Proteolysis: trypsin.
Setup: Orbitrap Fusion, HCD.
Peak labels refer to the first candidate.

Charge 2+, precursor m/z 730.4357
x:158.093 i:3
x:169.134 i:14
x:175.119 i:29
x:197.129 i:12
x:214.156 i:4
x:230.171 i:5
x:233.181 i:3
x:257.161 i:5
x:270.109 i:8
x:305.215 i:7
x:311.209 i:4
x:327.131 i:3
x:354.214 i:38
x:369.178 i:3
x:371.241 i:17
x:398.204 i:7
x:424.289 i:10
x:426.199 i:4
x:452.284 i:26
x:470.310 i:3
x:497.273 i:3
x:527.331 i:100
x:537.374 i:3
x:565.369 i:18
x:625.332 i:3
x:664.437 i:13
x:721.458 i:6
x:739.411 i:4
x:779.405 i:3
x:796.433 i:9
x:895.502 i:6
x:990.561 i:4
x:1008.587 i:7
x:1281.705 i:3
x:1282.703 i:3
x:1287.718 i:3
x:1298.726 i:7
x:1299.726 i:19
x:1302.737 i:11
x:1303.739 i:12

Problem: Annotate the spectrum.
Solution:
m/z 175.119: y1
m/z 371.241: y3
m/z 470.310: y4
m/z 527.331: y5
m/z 739.411: y7
m/z 796.433: y8
m/z 895.502: y9
m/z 1008.587: y10
m/z 452.284: b1
m/z 565.369: b2
m/z 664.437: b3
m/z 721.458: b4
m/z 990.561: b7
m/z 158.093: y1-17
m/z 257.161: y2-17
m/z 354.214: y3-17
m/z 625.332: y6-17
m/z 779.405: y8-17
m/z 424.289: a1
m/z 537.374: a2
m/z 169.134: int. VP-28
m/z 197.129: int. VP
m/z 270.109: int. GPD
m/z 327.131: int. GPDG
m/z 369.178: int. VGPD
m/z 305.215: intact tag

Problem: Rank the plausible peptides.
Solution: (+304.21)-FLVGPDGVPVR (prob. 99%)

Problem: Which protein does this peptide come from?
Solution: Glutathione peroxidase 1 (Gpx1, P04041), residues 165 to 175.

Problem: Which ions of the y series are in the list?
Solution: y1, y3, y4, y5, y7, y8, y9 and y10.

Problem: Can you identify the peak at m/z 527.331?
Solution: The annotation at m/z 527.331 is y5, which stands for the last 5 residues (GVPVR), charge 1+.